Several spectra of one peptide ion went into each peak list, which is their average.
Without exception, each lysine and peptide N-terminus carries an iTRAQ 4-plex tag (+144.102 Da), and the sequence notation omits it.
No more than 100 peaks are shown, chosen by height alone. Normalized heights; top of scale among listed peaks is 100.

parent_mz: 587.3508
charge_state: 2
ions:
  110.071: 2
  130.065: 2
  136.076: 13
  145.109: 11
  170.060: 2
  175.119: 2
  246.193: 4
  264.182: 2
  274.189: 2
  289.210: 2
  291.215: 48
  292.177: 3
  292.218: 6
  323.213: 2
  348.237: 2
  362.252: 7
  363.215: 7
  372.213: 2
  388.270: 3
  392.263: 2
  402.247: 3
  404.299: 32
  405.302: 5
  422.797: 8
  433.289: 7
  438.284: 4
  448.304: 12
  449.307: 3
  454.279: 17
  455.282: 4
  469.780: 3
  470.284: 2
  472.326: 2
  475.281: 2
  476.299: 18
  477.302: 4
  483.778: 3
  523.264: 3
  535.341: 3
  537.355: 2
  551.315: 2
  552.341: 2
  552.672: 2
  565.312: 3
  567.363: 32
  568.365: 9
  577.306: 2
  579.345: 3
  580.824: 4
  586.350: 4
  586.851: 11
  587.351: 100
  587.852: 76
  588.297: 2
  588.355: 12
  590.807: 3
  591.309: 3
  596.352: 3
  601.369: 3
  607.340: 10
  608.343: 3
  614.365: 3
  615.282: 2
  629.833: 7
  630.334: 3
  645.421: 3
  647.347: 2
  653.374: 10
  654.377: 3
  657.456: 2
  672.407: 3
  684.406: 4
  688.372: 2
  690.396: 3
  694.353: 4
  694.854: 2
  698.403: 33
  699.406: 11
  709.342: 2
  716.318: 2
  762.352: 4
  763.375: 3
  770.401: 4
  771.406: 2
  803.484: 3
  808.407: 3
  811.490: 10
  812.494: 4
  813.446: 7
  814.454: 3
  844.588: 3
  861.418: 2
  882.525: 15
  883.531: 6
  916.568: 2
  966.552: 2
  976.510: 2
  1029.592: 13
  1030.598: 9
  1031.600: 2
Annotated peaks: 136.076 Imm-Y, 145.109 intact tag, 264.182 a(1), 274.189 y(1)-NH3, 291.215 y(1), 292.177 b(1), 292.218 y(1) isotope, 363.215 b(2), 404.299 y(2), 405.302 y(2) isotope, 448.304 a(3), 449.307 a(3) isotope, 476.299 b(3), 477.302 b(3) isotope, 567.363 y(3), 568.365 y(3) isotope, 579.345 a(4), 587.351 precursor^2, 587.852 precursor^2 isotope, 588.355 precursor^2 2nd isotope, 607.340 b(4), 608.343 b(4) isotope, 698.403 y(4), 699.406 y(4) isotope, 770.401 b(5), 771.406 b(5) isotope, 811.490 y(5), 812.494 y(5) isotope, 882.525 y(6), 883.531 y(6) isotope
Putative IDs:
  FAIMYLK (almost certain)
Theoretical neutral mass: 1172.6871 Da
Explained intensity: 67%
Bonds covered: 6 of 6

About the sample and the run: The biological material was derived from Plasmodium falciparum. Tandem mass spectra were obtained by HCD.